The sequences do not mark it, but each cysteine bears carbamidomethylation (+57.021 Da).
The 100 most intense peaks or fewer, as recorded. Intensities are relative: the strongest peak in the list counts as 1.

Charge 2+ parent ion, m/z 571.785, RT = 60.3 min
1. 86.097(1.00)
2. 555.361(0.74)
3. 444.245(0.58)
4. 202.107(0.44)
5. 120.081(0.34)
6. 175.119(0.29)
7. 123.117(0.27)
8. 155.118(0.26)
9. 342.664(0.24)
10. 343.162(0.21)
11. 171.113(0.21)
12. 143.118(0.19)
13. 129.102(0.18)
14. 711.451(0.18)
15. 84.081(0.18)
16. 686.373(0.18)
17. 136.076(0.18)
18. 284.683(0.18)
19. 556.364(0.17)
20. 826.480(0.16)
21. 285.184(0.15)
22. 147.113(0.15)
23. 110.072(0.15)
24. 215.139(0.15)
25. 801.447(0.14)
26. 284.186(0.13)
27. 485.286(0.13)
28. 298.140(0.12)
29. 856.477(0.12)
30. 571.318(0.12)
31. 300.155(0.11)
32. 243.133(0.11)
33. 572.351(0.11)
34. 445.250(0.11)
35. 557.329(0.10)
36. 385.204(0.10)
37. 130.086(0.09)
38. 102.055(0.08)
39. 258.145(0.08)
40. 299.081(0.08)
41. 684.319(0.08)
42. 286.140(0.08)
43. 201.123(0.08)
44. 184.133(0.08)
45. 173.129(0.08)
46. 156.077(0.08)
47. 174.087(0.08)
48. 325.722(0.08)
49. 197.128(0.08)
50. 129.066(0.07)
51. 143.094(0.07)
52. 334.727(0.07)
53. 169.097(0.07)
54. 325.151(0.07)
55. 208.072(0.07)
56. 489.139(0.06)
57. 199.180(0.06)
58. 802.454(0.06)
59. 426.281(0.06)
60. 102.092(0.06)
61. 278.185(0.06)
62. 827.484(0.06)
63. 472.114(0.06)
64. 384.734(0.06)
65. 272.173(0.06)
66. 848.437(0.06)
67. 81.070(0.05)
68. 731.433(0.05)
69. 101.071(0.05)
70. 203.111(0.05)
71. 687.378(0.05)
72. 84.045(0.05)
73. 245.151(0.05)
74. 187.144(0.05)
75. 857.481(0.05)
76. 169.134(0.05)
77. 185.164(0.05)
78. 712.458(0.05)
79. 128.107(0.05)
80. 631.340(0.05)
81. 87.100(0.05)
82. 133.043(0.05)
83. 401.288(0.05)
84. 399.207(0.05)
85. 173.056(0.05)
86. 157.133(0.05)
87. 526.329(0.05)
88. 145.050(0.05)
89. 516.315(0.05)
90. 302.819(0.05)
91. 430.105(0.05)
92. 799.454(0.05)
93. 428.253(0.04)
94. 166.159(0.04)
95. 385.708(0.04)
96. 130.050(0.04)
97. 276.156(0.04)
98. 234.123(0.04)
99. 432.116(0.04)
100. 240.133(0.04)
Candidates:
  (+42.01)-NCDGVPALVR [90%]
Formula: C47H79N15O16S; Monoisotopic mass: 1141.5550 Da; Explained intensity: 26%; Bond coverage: 5 of 9; Precursor neutral mass: 1141.555 Da
Matched peaks:
- 86.097: imm(L/I)
- 87.100: imm(L/I) isotope
- 129.066: a1
- 133.043: imm(C(cam))
- 175.119: y1
- 278.185: y5++
- 299.081: b2-H2O
- 432.116: b3
- 472.114: b4-NH3
- 489.139: b4
- 555.361: y5
- 556.364: y5 isotope
- 711.451: y7
- 712.458: y7 isotope
- 826.480: y8
- 827.484: y8 isotope

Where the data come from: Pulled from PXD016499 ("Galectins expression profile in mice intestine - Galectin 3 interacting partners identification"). In terms of species, the sample is from Mus musculus. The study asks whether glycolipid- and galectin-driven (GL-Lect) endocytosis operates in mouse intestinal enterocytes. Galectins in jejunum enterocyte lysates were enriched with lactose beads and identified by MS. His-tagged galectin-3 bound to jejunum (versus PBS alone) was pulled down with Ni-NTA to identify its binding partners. Sample conditions: strain: C57BL/6; material: jejunum enterocytes. For digestion, trypsin was used. Tandem mass spectra were obtained by HCD.